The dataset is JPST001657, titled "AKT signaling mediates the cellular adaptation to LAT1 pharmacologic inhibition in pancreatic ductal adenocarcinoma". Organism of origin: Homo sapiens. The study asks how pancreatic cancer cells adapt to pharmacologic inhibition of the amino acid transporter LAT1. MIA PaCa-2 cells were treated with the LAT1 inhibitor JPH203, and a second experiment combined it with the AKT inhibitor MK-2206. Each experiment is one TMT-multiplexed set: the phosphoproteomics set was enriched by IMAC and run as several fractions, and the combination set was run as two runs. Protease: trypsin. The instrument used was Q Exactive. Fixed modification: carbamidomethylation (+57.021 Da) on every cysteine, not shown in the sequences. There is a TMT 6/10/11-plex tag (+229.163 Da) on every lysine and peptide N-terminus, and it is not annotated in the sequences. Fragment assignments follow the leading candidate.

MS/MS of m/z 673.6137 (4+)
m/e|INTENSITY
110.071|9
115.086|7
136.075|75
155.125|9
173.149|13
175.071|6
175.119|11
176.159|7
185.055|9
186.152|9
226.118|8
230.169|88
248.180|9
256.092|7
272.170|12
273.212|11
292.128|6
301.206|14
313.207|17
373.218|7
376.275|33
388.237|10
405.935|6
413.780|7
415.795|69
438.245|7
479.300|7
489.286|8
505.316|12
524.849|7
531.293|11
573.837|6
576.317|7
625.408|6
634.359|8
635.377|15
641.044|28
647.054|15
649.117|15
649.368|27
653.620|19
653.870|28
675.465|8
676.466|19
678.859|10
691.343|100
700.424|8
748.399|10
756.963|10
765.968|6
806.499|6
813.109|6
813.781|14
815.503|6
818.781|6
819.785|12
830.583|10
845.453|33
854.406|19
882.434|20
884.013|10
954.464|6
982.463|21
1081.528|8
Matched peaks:
y1 +K	376.275
y3 +PK	830.583
y3^2	415.795
b1 +A	301.206
b2 +S	388.237
b3 +T	489.286
b4 +S	576.317
b5 +D	691.343
b6 +Y	854.406
b7 +Q	982.463
b8 +V	1081.528
y8-H3PO4^2	700.424
y9-H3PO4^2	756.963
y10-H3PO4^2	806.499
b14-H3PO4^2	882.434
a1	273.212
a7	954.464
p-H3PO4^4	649.117
internal YQ	292.128
imm. Y	136.075
cleaved tag	230.169
p-H3PO4^4 isotope	649.368
Peptide call: ASTSDYQVISDRQT(ph)PKK 0.80; else ASTSDYQVIS(ph)DRQTPKK 0.15
The peaks do not settle the modification site.
Species: Homo sapiens
Observed mass: 2690.426 Da